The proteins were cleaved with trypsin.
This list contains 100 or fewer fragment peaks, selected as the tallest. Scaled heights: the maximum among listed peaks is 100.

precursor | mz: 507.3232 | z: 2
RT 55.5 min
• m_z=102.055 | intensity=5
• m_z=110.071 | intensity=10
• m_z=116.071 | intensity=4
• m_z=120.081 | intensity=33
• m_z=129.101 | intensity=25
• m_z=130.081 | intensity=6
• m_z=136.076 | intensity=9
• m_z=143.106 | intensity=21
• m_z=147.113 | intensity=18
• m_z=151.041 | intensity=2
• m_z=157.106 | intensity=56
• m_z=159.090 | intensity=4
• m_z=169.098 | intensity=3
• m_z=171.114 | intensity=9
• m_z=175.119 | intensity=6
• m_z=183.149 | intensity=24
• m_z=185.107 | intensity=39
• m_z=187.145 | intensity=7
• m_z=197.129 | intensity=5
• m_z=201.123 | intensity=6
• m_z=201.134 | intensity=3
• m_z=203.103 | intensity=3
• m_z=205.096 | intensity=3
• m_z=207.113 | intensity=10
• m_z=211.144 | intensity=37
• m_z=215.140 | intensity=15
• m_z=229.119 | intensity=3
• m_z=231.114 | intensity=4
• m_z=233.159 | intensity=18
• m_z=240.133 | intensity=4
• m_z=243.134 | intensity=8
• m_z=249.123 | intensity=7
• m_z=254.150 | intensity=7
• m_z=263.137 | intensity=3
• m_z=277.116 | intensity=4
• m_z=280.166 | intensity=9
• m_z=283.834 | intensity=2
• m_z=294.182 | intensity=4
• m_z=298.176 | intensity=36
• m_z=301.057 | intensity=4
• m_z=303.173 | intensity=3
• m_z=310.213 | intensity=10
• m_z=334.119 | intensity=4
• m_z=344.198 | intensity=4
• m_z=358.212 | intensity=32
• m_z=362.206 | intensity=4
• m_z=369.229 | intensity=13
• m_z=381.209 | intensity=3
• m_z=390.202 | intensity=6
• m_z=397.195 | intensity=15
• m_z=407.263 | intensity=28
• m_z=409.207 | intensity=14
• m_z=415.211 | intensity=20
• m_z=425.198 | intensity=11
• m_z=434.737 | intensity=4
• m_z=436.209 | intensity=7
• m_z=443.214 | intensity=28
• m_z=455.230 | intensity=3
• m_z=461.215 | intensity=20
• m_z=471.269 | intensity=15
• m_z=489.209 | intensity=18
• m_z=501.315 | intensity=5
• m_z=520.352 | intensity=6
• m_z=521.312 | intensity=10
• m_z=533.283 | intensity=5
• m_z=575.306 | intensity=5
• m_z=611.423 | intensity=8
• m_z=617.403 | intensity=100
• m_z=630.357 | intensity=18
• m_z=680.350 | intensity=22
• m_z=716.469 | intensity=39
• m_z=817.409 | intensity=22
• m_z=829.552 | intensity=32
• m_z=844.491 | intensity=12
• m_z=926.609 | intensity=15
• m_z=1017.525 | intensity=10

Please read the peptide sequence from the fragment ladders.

The 2+ precursor at m/z 507.3232 corresponds to a neutral mass of 1012.632 Da.

y series, read from the C-terminus, beginning at water plus a proton (19.018):
y1 147.113: +128.095 = K
y3 407.263: +260.150 = perhaps F + L/I (order unknown)
y4 520.352: +113.089 = L/I
y5 617.403: +97.051 = P
y6 716.469: +99.066 = V
y7 829.552: +113.083 = L/I
y8 926.609: +97.057 = P
Last y ion to MH+: 87.03 = S

Partial sequence: SPLVPL(260.150 Da)K. L stands for leucine or isoleucine, which have the same mass.

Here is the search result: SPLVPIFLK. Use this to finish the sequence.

The gap of 260.150 is FL, calculated 260.152.
Calculated mass 1012.632 Da; observed 1012.632 Da.

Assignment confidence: high
What each peak is: 617.403 is y5 | 716.469 is y6 | 298.176 is b3 | 120.081 is imm(F) | 829.552 is y7 | 358.212 is int(PIF) | 407.263 is y3 | 129.101 is y1-H2O | 147.113 is y1 | 926.609 is y8 | 310.213 is int(PLV) | 280.166 is b3-H2O | 520.352 is y4